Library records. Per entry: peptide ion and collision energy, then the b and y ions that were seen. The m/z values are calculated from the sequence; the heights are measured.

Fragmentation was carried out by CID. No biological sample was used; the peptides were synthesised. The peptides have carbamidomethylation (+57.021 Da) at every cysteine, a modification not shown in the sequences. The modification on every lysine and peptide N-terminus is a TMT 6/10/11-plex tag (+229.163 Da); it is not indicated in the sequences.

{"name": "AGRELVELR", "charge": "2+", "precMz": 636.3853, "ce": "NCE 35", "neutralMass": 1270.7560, "productMz": [288.203,301.207,417.246,428.266,492.787,514.330,516.314,549.329,629.398,643.372,756.457,758.441,855.525,984.568,1097.652], "intensity": [739,10,10,10,80,40,10,90,90,30,20,40,40,999,120], "annotation": ["y2","b1","y3","b6 2+","b7 2+","b3","y4","b8 2+","y5","b4","b5","y6","b6","b7","b8"]}

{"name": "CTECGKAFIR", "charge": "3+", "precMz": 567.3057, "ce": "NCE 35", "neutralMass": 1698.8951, "productMz": [175.119,288.203,390.201,432.287,435.271,460.798,491.249,506.309,540.813,597.804,605.334,620.291,633.323,655.858,706.857,763.399,780.322,837.343,920.588,1080.619], "intensity": [120,70,90,30,30,80,50,70,619,350,90,270,649,220,999,569,20,10,10,10], "annotation": ["y1","y2","b1","y5 2+","y3","y6 2+","b2","y4","y7 2+","b6 2+","y8 2+","b3","b7 2+","y9 2+","b8 2+","b9 2+","b4","b5","y6","y7"]}

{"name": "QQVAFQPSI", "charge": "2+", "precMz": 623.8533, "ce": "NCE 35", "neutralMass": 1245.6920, "productMz": [219.134,316.187,444.245,486.287,585.356,591.314,656.393,662.351,761.419,803.461,931.520], "intensity": [20,569,120,10,50,190,70,30,10,190,999], "annotation": ["y2","y3","y4","b2","b3","y5","b4","y6","y7","b5","b6"]}

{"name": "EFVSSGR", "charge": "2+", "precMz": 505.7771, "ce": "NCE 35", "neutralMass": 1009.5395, "productMz": [175.119,232.140,319.172,359.213,406.204,605.350,652.341,692.382,779.414,836.435], "intensity": [230,50,80,789,220,999,959,669,430,559], "annotation": ["y1","y2","y3","b1","y4","b3","y6","b4","b5","b6"]}

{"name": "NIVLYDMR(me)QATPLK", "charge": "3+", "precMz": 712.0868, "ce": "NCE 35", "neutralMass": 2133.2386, "productMz": [344.213,376.276,457.297,489.360,528.840,556.366,586.413,594.360,624.852,651.874,669.450,687.460,688.882,724.400,733.405,758.497,774.924,789.947,832.513,839.482,879.992,886.556,896.024,947.540,1078.580,1248.697], "intensity": [40,50,50,10,10,70,100,999,20,30,150,100,40,10,20,30,30,30,40,70,20,30,50,539,20,20], "annotation": ["b1","y1","b2","y2","y7 2+","b3","y3","y8 2+","b8 2+","y9 2+","b4","y4","b9 2+","b10 2+","y10 2+","y5","b11 2+","y11 2+","b5","y12 2+","b13 2+","y6","y13 2+","b6","b7","b8"]}